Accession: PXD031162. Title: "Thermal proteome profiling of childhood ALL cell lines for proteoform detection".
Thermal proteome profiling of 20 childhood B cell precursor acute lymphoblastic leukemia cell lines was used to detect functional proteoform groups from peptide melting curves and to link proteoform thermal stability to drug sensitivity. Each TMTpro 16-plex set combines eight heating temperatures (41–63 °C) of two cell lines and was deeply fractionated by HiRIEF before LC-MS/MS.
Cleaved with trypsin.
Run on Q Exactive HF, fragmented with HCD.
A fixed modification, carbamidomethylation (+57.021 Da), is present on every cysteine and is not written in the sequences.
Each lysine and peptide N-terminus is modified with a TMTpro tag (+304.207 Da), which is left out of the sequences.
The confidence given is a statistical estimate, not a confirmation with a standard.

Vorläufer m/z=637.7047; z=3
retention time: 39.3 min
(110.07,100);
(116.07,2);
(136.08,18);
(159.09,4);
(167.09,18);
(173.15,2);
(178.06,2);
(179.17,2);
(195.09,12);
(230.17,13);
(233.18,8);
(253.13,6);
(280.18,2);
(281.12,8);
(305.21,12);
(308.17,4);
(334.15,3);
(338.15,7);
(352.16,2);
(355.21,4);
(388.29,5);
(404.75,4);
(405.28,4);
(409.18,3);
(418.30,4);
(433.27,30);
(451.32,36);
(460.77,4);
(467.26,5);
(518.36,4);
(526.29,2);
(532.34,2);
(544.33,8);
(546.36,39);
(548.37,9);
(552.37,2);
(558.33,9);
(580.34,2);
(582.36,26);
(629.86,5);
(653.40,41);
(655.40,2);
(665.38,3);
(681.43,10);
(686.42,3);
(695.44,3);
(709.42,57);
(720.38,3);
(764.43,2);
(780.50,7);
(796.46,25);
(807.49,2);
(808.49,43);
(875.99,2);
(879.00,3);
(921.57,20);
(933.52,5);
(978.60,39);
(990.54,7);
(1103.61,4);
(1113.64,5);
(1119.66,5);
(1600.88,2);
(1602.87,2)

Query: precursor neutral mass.
1910.092 Da, which is the difference m/z − 1.00728 multiplied by 3.

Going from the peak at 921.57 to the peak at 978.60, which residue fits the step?
It works out to 57.03, which fits glycine (G) (residue mass 57.02).

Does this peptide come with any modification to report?
Yes, it carries methylation on E8.

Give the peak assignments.
110.07 immonium H
136.08 immonium Y
167.09 int(GH-CO)
195.09 int(GH)
253.13 int(HE[Methyl]-CO)
281.12 int(HE[Methyl])
305.21 tag ion
308.17 int(LGH)
334.15 int(HE[Methyl]A-H2O)
338.15 int(GHE[Methyl])
352.16 int(HE[Methyl]A)
405.28 a1
409.18 int(GHE[Methyl]A)
433.27 b1
451.32 y1
467.26 y5++
518.36 a2
546.36 b2
558.33 b7++
582.36 y2
629.86 b8++
653.40 y3
665.38 b9++
681.43 a3
709.42 b3
780.50 a4
796.46 y4
808.49 b4
921.57 b5
933.52 y5
978.60 b6
990.54 y6
1103.61 y7

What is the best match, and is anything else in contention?
QLYVLGHE[Methyl]AMK (90%)